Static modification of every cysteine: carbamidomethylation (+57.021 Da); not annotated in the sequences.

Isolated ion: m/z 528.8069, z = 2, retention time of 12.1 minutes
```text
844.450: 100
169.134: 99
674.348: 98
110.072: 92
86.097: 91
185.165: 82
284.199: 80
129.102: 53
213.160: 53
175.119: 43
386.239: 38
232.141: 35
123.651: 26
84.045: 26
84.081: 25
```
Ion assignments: 175.119 -> y1, 674.348 -> y5, 844.450 -> y7, 213.160 -> b2, 284.199 -> b3, 185.165 -> a2, 84.045 -> imm. Q-NH3, 86.097 -> imm. L/I, 110.072 -> imm. H
Top candidate: VIAVHQPHR
Probability: 98%
PTMs: none; Intensity explained: 71%; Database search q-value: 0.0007; Taxon: Paracoccus denitrificans; Stretches of unproven order: V1-I2, H5-H8

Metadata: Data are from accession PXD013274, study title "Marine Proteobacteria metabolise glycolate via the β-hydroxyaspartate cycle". The sample was sourced from Paracoccus denitrificans PD1222. Sample conditions: strain: PD1222; material: cells; time: mid-exponential phase; extract: SDS lysate, tryptic peptides (SP3). Proteins were subjected to digestion with trypsin. The instrument was Q Exactive.